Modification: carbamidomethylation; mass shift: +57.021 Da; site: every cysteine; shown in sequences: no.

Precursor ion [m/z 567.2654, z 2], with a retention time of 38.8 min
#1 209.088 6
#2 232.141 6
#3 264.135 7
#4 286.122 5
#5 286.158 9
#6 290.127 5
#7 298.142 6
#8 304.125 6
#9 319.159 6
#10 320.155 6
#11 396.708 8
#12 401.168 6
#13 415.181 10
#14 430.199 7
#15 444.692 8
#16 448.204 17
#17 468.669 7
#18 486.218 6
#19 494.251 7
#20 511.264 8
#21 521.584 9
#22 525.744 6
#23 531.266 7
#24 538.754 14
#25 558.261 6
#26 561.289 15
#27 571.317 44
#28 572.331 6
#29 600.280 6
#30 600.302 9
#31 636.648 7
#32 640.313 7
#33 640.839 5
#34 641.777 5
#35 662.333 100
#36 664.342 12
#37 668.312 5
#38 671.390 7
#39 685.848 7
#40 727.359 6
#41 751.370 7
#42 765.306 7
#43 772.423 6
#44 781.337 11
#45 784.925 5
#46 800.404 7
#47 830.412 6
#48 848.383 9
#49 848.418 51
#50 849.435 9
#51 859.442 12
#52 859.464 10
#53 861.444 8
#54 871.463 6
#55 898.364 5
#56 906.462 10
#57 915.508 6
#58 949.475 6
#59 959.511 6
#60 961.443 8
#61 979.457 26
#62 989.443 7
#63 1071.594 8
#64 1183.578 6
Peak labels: b3 286.12 | y3 319.16 | internal PMW 415.18 | y4-H2O 430.20 | y4 448.20 | y9(2+) 538.75 | parent-H2O(2+) 558.26 | y5 561.29 | y6 662.33 | y7-H2O 830.41 | y7 848.42 | y8-H2O 961.44 | y8 979.46
Sequence: GPMWTIEGDK (prob. 0.99)
PTMs: none | Calculated monoisotopic mass: 1132.5223 Da | Error: -5.3 ppm | Protein match: Small ribosomal subunit protein eS31 (rps27ae, A0ABY6HR28) | Measured neutral mass: 1132.516 Da

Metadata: Source organism: Candidatus Lokiarchaeum ossiferum. Recorded for this sample: material: formaldehyde-crosslinked cell lysate; treatment: anti-Lokiactin antibody pull-down; extract: immunoprecipitation, on-bead digest. Peptides were generated by digestion with trypsin. Mass spectrometer: timsTOF HT.